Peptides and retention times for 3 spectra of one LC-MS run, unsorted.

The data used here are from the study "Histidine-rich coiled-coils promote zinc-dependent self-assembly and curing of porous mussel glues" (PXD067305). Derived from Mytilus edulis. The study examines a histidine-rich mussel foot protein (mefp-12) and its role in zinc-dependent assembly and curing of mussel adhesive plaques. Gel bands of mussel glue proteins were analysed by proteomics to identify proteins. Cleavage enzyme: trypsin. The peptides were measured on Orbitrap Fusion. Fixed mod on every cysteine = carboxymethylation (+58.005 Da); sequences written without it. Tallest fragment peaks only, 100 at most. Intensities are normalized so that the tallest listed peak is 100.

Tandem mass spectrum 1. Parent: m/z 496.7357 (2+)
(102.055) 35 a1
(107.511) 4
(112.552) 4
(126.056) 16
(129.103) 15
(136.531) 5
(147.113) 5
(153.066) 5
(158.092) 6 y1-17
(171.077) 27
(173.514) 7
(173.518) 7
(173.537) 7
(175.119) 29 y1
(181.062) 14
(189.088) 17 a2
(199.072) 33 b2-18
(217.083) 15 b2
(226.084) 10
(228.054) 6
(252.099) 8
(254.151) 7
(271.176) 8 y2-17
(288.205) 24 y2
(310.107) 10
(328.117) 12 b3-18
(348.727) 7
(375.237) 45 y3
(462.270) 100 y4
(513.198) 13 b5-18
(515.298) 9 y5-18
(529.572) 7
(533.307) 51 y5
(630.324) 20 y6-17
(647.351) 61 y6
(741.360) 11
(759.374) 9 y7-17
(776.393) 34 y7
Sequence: ESENASSLR
Confidence: almost certain
Eluted at 22.2 min

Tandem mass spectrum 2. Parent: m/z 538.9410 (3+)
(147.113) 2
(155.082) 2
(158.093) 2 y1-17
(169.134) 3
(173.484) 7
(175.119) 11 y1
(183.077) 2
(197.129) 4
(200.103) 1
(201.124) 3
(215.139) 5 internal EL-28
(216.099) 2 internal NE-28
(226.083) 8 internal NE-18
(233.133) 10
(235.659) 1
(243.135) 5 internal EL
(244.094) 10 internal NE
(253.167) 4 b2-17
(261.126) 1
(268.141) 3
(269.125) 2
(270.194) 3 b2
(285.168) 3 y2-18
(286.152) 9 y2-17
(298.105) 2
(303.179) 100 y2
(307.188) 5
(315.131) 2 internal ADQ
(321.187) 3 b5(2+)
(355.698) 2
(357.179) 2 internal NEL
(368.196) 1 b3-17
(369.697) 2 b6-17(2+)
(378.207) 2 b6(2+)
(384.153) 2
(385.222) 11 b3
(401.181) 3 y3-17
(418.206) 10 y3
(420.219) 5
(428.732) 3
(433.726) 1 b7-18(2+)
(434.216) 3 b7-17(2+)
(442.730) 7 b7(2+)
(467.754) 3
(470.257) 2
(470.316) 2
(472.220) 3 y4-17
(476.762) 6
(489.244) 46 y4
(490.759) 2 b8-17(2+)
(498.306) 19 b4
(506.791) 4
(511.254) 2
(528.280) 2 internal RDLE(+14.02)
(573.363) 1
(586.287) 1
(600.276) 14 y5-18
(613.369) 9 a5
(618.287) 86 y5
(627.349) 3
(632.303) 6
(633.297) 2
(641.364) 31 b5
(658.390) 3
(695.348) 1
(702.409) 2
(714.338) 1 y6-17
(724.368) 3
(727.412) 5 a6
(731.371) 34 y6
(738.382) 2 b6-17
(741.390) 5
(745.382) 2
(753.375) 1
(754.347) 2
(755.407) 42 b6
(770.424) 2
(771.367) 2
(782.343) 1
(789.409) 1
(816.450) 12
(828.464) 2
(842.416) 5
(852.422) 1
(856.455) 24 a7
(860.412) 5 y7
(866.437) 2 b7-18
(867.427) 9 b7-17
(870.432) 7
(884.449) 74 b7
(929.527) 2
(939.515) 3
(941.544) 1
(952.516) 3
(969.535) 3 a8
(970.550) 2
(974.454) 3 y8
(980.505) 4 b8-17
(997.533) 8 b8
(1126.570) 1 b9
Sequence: IRDLE(+14.02)NELEADQR
Confidence: highly likely
Eluted at 41.9 min

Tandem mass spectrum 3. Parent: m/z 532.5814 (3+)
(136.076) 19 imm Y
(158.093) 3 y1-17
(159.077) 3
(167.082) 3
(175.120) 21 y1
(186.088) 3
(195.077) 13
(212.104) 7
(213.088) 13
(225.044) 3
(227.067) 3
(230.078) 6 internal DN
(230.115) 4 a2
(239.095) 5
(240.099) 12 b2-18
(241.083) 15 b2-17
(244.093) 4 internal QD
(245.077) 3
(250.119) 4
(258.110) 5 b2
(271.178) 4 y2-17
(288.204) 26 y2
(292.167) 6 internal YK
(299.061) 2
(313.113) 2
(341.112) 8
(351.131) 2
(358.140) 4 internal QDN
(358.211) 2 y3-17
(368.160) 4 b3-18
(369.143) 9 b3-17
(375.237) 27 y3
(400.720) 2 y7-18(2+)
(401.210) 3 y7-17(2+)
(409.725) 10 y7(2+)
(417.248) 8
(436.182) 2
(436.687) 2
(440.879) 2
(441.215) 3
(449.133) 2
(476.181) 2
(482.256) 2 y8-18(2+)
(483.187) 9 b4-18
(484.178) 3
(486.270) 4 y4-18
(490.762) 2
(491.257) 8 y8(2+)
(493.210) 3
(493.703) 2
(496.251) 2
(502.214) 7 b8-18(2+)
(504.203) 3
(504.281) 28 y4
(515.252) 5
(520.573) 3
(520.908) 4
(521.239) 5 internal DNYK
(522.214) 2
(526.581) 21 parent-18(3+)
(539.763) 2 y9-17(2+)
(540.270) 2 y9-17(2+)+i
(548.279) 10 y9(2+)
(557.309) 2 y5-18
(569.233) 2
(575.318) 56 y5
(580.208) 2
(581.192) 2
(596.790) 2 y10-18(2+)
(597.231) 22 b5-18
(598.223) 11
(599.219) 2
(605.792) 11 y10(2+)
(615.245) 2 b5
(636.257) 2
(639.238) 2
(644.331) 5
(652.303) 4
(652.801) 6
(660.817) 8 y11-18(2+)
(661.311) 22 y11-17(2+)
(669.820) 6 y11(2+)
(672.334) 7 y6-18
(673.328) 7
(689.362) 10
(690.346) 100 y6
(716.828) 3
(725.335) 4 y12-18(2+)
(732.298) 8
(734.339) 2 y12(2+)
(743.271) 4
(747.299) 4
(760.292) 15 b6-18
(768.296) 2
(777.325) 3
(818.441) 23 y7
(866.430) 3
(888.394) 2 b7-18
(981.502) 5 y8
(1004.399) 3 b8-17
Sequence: QEQDNYKN(+0.98)AESLR
Confidence: almost certain
Eluted at 29.0 min